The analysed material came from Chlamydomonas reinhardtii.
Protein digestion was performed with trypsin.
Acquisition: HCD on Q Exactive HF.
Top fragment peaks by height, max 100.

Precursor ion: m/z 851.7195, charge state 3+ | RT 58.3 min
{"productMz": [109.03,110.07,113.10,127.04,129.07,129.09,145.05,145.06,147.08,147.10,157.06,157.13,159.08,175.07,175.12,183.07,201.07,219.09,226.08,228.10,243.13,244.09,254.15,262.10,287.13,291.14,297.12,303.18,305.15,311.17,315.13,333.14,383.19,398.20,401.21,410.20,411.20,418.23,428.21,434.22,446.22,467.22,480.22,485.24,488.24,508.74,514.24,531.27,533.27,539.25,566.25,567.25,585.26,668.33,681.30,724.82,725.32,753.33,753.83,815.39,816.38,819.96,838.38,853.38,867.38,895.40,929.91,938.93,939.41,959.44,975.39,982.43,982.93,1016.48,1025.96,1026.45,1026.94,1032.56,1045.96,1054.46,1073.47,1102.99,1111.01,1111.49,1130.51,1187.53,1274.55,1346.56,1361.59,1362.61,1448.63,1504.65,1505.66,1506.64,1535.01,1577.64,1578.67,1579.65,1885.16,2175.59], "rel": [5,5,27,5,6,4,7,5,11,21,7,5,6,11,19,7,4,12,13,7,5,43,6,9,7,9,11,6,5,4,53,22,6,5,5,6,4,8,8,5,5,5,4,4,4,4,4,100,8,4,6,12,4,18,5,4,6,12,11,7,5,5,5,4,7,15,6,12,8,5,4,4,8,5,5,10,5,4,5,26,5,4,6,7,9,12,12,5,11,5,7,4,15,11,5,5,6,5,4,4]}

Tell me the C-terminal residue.
Arginine (R)

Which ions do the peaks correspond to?
H immonium = 110.07, internal-GS = 145.06, a2 = 147.08, b2-H2O = 157.06, internal-SA = 159.08, b2 = 175.07, y1 = 175.12, b3-H2O = 244.09, b3 = 262.10, y2 = 303.18, a4 = 305.15, b4-H2O = 315.13, b4 = 333.14, a5 = 418.23, b5-H2O = 428.21, y3 = 434.22, b5 = 446.22, b6-H2O = 485.24, y9^2+ = 508.74, y4-NH3 = 514.24, y4 = 531.27, y12-H2O^2+ = 585.26, y5 = 668.33, y14^2+ = 681.30, y15^2+ = 724.82, y15^2+ iso1 = 725.32, y16^2+ = 753.33, y6 = 815.39, y18^2+ = 838.38, y20^2+ = 895.40, y21-H2O^2+ = 929.91, y21^2+ = 938.93, y8 = 959.44, y22^2+ = 982.43, y22^2+ iso1 = 982.93, y9 = 1016.48, y23^2+ = 1025.96, y23^2+ iso1 = 1026.45, y24-NH3^2+ = 1045.96, y24^2+ = 1054.46, y25^2+ = 1111.01, y11 = 1130.51, y12 = 1187.53, y14 = 1361.59, y15 = 1448.63, y16 = 1505.66

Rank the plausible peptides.
SSSALGSSSGGGLGSSSGGGGGSFHPMQR
P(correct): 99%

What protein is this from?
EF-hand domain-containing protein (CHLRE_05g242200v5, A0A2K3DSF6), residues 700 to 728.

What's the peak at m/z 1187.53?
At m/z 1187.53: y12, corresponding to the last 12 residues (GGGGGSFHPMQR), charge 1+.

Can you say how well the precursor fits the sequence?
Against the calculated m/z of 851.7176, the error is +2.2 ppm.